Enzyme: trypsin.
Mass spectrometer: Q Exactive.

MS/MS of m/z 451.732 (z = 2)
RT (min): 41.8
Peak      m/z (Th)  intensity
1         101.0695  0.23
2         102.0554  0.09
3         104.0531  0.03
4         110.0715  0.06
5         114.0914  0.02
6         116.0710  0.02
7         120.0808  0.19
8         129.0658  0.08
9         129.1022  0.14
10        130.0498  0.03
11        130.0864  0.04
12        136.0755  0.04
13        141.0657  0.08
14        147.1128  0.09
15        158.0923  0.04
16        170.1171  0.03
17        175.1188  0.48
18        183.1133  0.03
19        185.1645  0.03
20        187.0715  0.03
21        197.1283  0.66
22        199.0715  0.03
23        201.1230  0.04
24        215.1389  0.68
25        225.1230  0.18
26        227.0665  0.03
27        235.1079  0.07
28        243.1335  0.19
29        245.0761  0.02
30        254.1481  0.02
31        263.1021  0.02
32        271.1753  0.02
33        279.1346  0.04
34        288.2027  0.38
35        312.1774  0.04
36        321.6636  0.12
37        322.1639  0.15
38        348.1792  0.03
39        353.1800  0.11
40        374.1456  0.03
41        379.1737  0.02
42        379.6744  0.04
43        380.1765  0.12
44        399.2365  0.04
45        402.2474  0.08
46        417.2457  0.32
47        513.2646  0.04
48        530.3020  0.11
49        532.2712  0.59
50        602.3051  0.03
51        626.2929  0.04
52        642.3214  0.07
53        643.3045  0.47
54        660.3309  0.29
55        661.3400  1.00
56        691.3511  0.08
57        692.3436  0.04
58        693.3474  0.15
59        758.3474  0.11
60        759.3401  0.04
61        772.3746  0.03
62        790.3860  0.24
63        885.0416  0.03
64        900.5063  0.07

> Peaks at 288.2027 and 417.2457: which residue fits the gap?
Observed 129.0430, residue mass 129.0426, matched to glutamate (E).

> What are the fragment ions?
- y1, 175.1188
- y2, 288.2027
- y3, 417.2457
- y4, 532.2712
- y5, 660.3309
- b2, 243.1335
- y1-NH3, 158.0923
- y2-NH3, 271.1753
- y3-H2O, 399.2365
- y5-H2O, 642.3214
- y5-NH3, 643.3045
- y5-H2O^2, 321.6636
- b2-H2O, 225.1230
- b3-H2O, 353.1800
- a1, 102.0554
- a2, 215.1389
- int DE-H2O, 227.0665
- int DE, 245.0761
- imm. Q, 101.0695

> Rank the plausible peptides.
ELQDELR
Match probability: 99%
Other candidates: nothing close
Further peaks fit a co-eluting peptide: LEMQNIR (2+, m/z 452.24): y3 402.2474, y4 530.3020, y5 661.3400, y6 790.3860